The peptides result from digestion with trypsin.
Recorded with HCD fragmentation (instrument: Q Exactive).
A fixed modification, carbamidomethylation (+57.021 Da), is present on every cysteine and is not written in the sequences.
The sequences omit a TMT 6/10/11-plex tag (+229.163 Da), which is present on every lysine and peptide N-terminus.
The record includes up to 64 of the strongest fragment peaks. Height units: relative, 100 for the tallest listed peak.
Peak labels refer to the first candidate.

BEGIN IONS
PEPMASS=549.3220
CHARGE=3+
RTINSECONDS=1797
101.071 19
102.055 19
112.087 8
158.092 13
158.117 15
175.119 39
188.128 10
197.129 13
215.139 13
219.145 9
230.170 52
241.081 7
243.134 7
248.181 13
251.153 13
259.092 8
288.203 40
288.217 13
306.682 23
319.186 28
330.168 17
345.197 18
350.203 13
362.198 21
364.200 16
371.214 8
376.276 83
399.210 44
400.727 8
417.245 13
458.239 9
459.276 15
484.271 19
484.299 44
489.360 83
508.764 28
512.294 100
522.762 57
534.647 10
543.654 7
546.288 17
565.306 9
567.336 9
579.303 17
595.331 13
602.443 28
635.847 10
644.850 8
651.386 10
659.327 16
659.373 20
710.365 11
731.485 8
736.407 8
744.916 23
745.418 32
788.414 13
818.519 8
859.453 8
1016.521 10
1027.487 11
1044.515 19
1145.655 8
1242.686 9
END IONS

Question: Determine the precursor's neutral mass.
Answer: 1644.944 Da, the result of (m/z minus 1.00728) times 3.

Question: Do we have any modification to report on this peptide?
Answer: None.

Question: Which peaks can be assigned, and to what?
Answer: 376.28 y1 +K, 489.36 y2 +L, 602.44 y3 +I, 731.49 y4 +E, 818.52 y5 +S, 1145.66 y8 +PET, 651.39 y9²⁺ +R, 345.20 b1 +D, 251.15 b2²⁺ +R, 364.20 b4²⁺ +PE, 458.24 b6²⁺ +TS, 1044.52 b7 +E, 522.76 b7²⁺, 579.30 b8²⁺ +I, 635.85 b9²⁺ +L, 484.27 b2-NH3, 710.37 b4-NH3, 1027.49 b7-NH3, 1016.52 a7, 330.17 internal SEI, 102.06 Imm-E, 112.09 Imm-R-NH3, 230.17 cleaved tag

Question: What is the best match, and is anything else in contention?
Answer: DRPETSEILK [0.99]